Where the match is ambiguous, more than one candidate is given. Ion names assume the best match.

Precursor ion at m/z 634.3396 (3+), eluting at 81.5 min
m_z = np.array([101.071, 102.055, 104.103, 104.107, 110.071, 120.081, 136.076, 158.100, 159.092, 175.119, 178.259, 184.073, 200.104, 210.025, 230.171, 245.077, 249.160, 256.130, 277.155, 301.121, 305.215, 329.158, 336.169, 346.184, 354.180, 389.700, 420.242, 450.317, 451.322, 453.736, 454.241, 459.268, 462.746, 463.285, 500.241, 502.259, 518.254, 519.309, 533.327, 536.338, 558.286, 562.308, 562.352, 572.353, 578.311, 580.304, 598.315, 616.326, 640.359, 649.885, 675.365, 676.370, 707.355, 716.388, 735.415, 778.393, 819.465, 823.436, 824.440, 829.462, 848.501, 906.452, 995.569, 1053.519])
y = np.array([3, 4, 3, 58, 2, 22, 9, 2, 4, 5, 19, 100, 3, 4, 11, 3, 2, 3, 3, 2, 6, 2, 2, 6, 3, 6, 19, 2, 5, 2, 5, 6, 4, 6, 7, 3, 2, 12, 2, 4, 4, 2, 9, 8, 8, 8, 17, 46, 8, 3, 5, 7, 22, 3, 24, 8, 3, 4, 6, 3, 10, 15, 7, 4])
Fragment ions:
175.119 → y1 +R
346.184 → y3 +GN
459.268 → y4 +L
572.353 → y5 +I
735.415 → y6 +Y
848.501 → y7 +I
995.569 → y8 +F
463.285 → b2 +[TMTpro]-GT
578.311 → b3 +D
707.355 → b4 +E
778.393 → b5 +A
906.452 → b6 +Q
1053.519 → b7 +F
329.158 → y3-NH3
101.071 → imm. Q
102.055 → imm. E
120.081 → imm. F
136.076 → imm. Y
305.215 → cleaved tag
Match: [TMTpro]-GTDEAQFIYILGNR 0.99
Mods: a TMTpro tag on the N-terminus | Cleavages seen: 11 of 13 | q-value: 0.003 | Termini: one end was not made by the enzyme | Residues the ladder does not order: G1-T2, G12-N13

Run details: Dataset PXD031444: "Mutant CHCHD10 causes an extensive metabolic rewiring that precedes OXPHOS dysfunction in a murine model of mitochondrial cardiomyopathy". The sample analysed here came from Mus musculus. Experimental condition: material: heart. Proteins were proteolysed with trypsin. Which instrument and fragmentation? Orbitrap Fusion Lumos and HCD.